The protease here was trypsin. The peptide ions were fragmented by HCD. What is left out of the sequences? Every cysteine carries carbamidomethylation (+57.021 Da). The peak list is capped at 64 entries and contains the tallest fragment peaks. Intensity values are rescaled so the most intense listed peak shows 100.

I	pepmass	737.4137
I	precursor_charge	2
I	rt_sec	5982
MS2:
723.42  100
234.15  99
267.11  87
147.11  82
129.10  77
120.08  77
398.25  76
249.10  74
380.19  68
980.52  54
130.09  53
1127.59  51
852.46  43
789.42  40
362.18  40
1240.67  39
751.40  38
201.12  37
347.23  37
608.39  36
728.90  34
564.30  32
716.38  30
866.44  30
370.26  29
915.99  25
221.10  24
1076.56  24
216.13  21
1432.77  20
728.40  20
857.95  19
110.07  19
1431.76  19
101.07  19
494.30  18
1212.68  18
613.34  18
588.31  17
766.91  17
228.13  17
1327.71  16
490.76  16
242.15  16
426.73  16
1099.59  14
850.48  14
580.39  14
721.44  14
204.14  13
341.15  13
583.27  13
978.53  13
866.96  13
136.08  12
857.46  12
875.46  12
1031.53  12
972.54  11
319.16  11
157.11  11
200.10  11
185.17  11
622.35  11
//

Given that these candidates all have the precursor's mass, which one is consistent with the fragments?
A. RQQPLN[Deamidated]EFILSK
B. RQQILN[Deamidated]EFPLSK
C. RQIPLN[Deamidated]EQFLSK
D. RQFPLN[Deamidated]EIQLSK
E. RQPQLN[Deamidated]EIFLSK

Chosen: C (RQIPLN[Deamidated]EQFLSK).

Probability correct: 99%
Annotation: immonium Q 101.07, immonium F 120.08, y1-H2O+ 129.10, y1-NH3+ 130.09, y1+ 147.11, int. LS 201.12, y2-H2O+ 216.13, y2+ 234.15, int. QI 242.15, y3+ 347.23, a3+ 370.26, b3+ 398.25, b7++ 426.73, b8++ 490.76, y4+ 494.30, b9++ 564.30, a5+ 580.39, int. PLN[Deamidated]EQ 583.27, b5+ 608.39, y5+ 622.35, b6+ 723.42, p-H2O++ 728.40, p-NH3++ 728.90, y6+ 751.40, b7+ 852.46, b8+ 980.52, y9+ 1076.56, a9+ 1099.59, b9+ 1127.59, a10+ 1212.68, b10+ 1240.67, b11+ 1327.71